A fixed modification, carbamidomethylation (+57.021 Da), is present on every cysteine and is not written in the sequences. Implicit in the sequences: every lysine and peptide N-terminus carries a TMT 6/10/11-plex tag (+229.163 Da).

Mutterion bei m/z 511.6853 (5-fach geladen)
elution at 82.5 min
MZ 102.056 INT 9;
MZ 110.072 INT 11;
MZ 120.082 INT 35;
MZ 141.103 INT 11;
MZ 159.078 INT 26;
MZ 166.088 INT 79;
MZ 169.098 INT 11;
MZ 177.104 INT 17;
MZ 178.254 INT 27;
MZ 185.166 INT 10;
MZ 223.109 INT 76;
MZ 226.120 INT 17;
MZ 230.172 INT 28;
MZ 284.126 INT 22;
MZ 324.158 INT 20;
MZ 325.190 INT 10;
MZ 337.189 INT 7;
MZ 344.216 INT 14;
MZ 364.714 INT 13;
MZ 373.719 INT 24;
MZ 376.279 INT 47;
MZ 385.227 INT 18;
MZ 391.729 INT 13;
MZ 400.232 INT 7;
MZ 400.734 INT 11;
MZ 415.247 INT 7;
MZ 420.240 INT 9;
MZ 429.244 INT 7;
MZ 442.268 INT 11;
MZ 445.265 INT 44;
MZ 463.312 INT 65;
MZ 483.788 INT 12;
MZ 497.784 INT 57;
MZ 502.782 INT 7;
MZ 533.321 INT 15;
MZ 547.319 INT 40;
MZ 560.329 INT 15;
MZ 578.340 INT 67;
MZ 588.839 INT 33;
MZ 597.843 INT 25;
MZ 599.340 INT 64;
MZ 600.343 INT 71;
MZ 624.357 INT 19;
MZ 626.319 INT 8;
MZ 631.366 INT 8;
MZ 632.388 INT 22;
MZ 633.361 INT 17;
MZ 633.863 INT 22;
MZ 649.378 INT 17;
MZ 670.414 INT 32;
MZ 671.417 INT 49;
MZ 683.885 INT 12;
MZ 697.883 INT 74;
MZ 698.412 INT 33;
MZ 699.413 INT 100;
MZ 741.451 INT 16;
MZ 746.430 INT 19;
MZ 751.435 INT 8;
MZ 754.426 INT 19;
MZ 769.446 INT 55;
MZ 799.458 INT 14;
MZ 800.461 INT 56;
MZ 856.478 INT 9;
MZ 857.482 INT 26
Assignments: y1 376.28 | y2 463.31 | y3 578.34 | y4 649.38 | y4²⁺ 325.19 | y5 746.43 | y5²⁺ 373.72 | b4 632.39 | b5 769.45 | b5²⁺ 385.23 | b7²⁺ 497.78 | b8²⁺ 547.32 | b9²⁺ 597.84 | b10²⁺ 633.36 | b11²⁺ 697.88 | b12²⁺ 754.43 | y3-H2O 560.33 | y4-H2O 631.37 | y5-H2O²⁺ 364.71 | b5-H2O 751.44 | b9-H2O²⁺ 588.84 | b10-H2O²⁺ 624.36 | a5 741.45 | internal DPA 284.13 | internal PQVTAE 626.32 | E immonium 102.06 | H immonium 110.07 | cleaved tag 230.17 | b10²⁺ isotope 633.86
Proposed peptide: LTTSHPQVTAELVSDPADSK (almost certain, 99%)
Modifications: only the fixed ones
Theoretical neutral mass: 2553.3692 Da
Precursor neutral mass: 2553.390 Da
Order taken from the database: L1-S4, P6-Q7, V13-D15

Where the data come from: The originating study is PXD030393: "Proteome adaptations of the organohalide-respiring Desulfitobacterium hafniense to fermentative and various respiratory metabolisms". The sample analysed here came from Desulfitobacterium hafniense DCB-2. Experimental condition: strain: DCB-2; material: cells; extract: OFF-Gel peptide fraction; fraction: 03. The proteins underwent trypsin digestion. The mass spectrometer used was Orbitrap Fusion Lumos, with HCD as the fragmentation method.